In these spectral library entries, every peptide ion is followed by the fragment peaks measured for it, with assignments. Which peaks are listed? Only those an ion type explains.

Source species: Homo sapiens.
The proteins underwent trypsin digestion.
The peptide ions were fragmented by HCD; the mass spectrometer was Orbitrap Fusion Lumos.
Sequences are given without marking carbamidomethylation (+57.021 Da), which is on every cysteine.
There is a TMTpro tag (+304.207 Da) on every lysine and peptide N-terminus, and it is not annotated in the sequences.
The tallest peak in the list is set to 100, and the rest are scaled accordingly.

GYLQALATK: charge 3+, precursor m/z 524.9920
136.08 8 [Imm-Y]
157.13 8 [int(AL-CO)]
173.09 4 [int(AT)]
185.13 7 [int(AL)]
242.15 12 [int(LQ)]
303.20 13 [y3-H2O 2+]
305.21 10 [whole tag]
359.74 5 [y4-H2O 2+]
362.24 14 [b1]
451.32 76 [y1]
497.30 13 [a2]
534.36 5 [y2-H2O]
552.37 86 [y2]
605.39 36 [y3-H2O]
610.39 11 [a3]
623.40 71 [y3]
638.38 100 [b3]
718.48 6 [y4-H2O]
736.49 10 [y4]
766.44 64 [b4]
789.52 4 [y5-H2O]
807.53 11 [y5]
809.48 7 [a5]
820.46 7 [b5-NH3]
837.48 73 [b5]
Assignment confidence: 0.99

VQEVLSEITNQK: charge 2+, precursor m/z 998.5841
305.21 38 [whole tag]
376.29 33 [a1]
404.28 100 [b1]
451.32 64 [y1]
532.34 39 [b2]
579.38 38 [y2]
661.38 96 [b3]
693.42 49 [y3]
732.46 17 [a4]
760.45 96 [b4]
794.47 83 [y4]
873.54 91 [b5]
907.55 44 [y5]
960.57 36 [b6]
989.58 26 [p-H2O 2+]
990.07 53 [p-NH3 2+]
1036.60 27 [y6]
1071.60 28 [b7-H2O]
1089.61 68 [b7]
1123.63 77 [y7]
1202.69 59 [b8]
1236.71 58 [y8]
1303.74 25 [b9]
1335.78 27 [y9]
1464.82 17 [y10]
1545.84 25 [b11]
1575.85 16 [y11-NH3]
1592.88 36 [y11]
Assignment confidence: 0.99

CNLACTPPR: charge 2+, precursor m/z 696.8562
175.12 24 [y1]
255.15 26 [y2-NH3]
305.21 12 [whole tag]
352.20 100 [y3-NH3]
369.22 85 [y3]
453.25 8 [y4-NH3]
465.25 21 [b1]
470.27 13 [y4]
579.29 36 [b2]
630.30 12 [y5]
664.38 14 [a3]
688.34 16 [p-NH3 2+]
692.37 32 [b3]
701.34 24 [y6]
763.41 46 [b4]
814.42 21 [y7]
895.45 14 [a5]
911.44 11 [y8-NH3]
923.44 39 [b5]
928.47 35 [y8]
996.49 15 [a6]
1006.48 17 [b6-H2O]
1024.49 41 [b6]
Assignment confidence: 0.99

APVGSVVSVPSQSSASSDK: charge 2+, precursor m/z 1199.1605
305.21 9 [whole tag]
348.26 11 [a1]
376.25 70 [b1]
440.25 7 [int(PVGSV)]
451.32 34 [y1]
566.35 9 [y2]
572.37 15 [b3]
629.39 7 [b4]
653.38 11 [y3]
716.43 10 [b5]
740.41 11 [y4]
811.45 6 [y5]
815.49 20 [b6]
914.56 22 [b7]
985.51 12 [y7]
1001.59 26 [b8]
1082.65 32 [b9-H2O]
1100.66 15 [b9]
1113.57 6 [y8]
1297.65 89 [y10]
1298.66 100 [y10 isotope]
1483.75 18 [y12]
1484.76 22 [y12 isotope]
Assignment confidence: 0.99

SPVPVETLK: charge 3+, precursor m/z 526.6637
169.13 23 [int(PV-CO)]
197.13 13 [int(PV)]
305.21 5 [whole tag]
326.17 17 [int(PVE)]
392.25 23 [b1]
427.22 2 [int(PVET)]
451.32 60 [y1]
486.81 2 [y6-H2O 2+]
489.30 2 [b2]
495.81 2 [y6 2+]
560.37 19 [a3]
564.40 23 [y2]
588.37 100 [b3]
665.45 18 [y3]
756.50 2 [a5]
776.49 8 [y4-H2O]
784.49 8 [b5]
794.49 15 [y4]
893.56 2 [y5]
913.53 4 [b6]
990.61 2 [y6]
996.57 3 [b7-H2O]
Assignment confidence: 0.99